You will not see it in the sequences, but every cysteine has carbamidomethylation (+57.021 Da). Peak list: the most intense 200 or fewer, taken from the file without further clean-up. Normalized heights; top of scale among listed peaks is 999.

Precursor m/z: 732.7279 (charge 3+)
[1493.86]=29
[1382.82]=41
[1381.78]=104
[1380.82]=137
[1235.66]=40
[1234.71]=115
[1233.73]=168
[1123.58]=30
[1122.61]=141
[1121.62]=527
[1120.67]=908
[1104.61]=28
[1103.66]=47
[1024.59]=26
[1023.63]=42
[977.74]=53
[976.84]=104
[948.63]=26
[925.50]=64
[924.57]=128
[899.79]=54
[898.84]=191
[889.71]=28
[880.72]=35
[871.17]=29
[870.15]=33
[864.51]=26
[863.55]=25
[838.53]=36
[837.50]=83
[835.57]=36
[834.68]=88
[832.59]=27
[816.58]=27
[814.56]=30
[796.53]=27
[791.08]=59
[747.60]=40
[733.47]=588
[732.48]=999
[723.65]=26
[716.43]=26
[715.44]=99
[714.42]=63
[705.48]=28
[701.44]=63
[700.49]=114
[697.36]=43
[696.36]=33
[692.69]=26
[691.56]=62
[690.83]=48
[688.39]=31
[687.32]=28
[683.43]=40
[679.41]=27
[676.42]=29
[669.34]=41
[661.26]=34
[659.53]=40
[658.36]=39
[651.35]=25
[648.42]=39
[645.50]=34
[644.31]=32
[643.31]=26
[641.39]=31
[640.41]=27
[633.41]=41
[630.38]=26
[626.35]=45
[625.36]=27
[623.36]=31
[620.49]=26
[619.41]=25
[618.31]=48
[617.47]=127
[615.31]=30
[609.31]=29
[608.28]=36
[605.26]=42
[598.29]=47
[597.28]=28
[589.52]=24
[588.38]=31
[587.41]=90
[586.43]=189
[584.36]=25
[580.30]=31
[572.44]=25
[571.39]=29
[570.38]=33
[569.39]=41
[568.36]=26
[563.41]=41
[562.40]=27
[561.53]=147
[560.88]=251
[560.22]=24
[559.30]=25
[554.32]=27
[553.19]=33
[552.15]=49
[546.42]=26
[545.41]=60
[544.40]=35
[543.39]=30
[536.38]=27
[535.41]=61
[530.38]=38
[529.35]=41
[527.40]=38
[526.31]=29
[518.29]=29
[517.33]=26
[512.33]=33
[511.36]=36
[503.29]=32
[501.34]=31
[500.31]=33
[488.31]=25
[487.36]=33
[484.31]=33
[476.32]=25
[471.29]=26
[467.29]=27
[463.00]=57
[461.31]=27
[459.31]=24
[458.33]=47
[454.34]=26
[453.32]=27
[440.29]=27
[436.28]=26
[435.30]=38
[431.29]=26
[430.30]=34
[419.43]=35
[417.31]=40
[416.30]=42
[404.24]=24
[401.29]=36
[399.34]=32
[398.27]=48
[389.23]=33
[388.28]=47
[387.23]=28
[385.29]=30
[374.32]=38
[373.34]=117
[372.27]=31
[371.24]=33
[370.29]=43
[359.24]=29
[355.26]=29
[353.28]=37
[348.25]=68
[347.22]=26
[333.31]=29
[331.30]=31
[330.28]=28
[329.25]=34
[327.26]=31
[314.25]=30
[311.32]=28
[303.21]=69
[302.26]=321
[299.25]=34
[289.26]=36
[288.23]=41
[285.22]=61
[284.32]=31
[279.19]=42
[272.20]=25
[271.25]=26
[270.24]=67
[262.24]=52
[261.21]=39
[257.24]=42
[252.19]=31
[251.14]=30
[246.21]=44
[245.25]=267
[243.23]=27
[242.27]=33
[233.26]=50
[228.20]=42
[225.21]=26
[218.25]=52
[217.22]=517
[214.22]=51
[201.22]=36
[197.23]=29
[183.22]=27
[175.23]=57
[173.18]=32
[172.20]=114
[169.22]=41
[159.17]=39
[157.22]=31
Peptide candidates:
1. MLGVGASSLFLPVSHNPTVNR: 99%
Chemical formula: C97H158N28O28S
Calculated mass: 2195.1521 Da
Precursor error: +4.4 ppm
Explained intensity: 39%
Backbone bonds with an ion: 15 of 20
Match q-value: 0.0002
Species: Trypanosoma brucei
Precursor neutral mass: 2195.162 Da
Peak assignments:
| m/z | ion |
|---|---|
| 175.23 | y1 |
| 217.22 | a2 |
| 245.25 | b2 |
| 302.26 | b3 |
| 373.34 | a4 |
| 388.28 | y3 |
| 401.29 | b4 |
| 458.33 | b5 |
| 529.35 | b6 |
| 560.88 | y10 2+ |
| 586.43 | y5 |
| 617.47 | y11 2+ |
| 700.49 | y6 |
| 701.44 | y6 13C |
| 816.58 | b9 |
| 834.68 | y15 2+ |
| 837.50 | y7 |
| 838.53 | y7 13C |
| 898.84 | y17 2+ |
| 924.57 | y8 |
| 925.50 | y8 13C |
| 976.84 | y19 2+ |
| 1023.63 | y9 |
| 1024.59 | y9 13C |
| 1120.67 | y10 |
| 1121.62 | y10 13C |
| 1233.73 | y11 |
| 1234.71 | y11 13C |
| 1380.82 | y12 |
| 1381.78 | y12 13C |

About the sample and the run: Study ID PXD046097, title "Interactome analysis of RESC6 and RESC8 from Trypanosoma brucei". Species sampled: Trypanosoma brucei. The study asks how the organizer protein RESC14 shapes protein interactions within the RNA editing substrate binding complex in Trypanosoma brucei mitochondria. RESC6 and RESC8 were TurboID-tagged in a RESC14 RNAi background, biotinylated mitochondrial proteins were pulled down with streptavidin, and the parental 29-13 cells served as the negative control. Experimental condition: strain: procyclic form 29-13; material: mitochondrial extract; extract: streptavidin pulldown of biotinylated proteins; genotype: RESC6-TurboID, RESC14 RNAi. Protease for the digest: trypsin. Note that the data were acquired on Orbitrap Fusion Lumos with HCD fragmentation. The fragment scans are low resolution (about ±0.5 m/z).